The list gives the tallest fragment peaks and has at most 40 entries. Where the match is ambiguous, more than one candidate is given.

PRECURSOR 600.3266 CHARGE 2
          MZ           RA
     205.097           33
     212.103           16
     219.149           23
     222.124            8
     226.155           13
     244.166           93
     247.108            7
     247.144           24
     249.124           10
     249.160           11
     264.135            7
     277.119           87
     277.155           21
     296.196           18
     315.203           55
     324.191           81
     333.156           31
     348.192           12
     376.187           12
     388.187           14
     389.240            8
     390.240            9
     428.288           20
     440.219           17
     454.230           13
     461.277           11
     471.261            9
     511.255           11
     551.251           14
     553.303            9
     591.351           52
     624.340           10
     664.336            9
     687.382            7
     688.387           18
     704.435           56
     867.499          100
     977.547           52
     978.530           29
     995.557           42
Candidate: GFQYLYLAPK, firm, 99%
Modifications: none
Elemental formula: C60H86N12O14
Precursor error: +0.0 ppm
Protein's organism: Saccharomyces cerevisiae
Peak identities:
  867.499 y7
  244.166 y2
  704.435 y6
  315.203 y3
  591.351 y5
  995.557 y8
  205.097 b2
  333.156 b3
  978.530 y8-NH3
  277.155 int(YL)
  428.288 y4
  440.219 int(YLY)
  226.155 y2-H2O
  348.192 int(YLA)
  249.160 int(YL-CO)
  461.277 int(LYLA)
  553.303 int(YLYL)
  390.240 int(LYL)

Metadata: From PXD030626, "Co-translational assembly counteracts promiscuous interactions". Sampled organism(s): Saccharomyces cerevisiae. Conditions of this sample: material: affinity pull-down eluate. The proteins were cleaved with trypsin. Analysis was carried out on Orbitrap Fusion Lumos. These are deconvoluted peaks, so an ion of higher charge, the precursor included, can appear at its 1+ m/z.